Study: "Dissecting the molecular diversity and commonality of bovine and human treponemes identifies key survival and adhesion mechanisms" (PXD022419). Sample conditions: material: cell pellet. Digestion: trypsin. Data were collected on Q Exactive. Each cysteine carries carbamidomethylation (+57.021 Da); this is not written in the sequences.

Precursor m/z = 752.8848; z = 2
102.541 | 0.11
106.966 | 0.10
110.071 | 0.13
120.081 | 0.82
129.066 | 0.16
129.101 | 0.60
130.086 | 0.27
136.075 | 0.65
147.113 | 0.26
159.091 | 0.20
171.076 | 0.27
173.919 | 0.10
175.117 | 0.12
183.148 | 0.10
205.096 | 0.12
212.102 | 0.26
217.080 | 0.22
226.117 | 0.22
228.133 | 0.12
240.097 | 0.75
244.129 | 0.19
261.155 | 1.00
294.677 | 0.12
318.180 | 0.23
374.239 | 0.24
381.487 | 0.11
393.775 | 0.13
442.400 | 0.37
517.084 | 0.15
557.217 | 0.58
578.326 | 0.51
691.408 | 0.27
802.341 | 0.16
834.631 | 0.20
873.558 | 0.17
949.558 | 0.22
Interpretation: [Gln->pyro-Glu]-QQTDTSGILGFINK
Certainty: 0.99
Modifications: cyclisation to pyroglutamate on the N-terminus
Elemental formula: C66H105N17O23
Mass error: -1.2 ppm
Matched intensity: 63%
Bonds covered: 7 of 13
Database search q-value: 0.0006
Order not fixed by the main ion series: Q1-Q2, T3-T5, S6-I8, G10-F11
Assigned peaks:
261.155 → y2
120.081 → F immonium
240.097 → b2
129.101 → y1-H2O
557.217 → b5
578.326 → y5
130.086 → y1-NH3
691.408 → y6
212.102 → a2
147.113 → y1
374.239 → y3
318.180 → LGF internal
217.080 → TD internal
244.129 → y2-NH3
228.133 → IN internal
205.096 → GF internal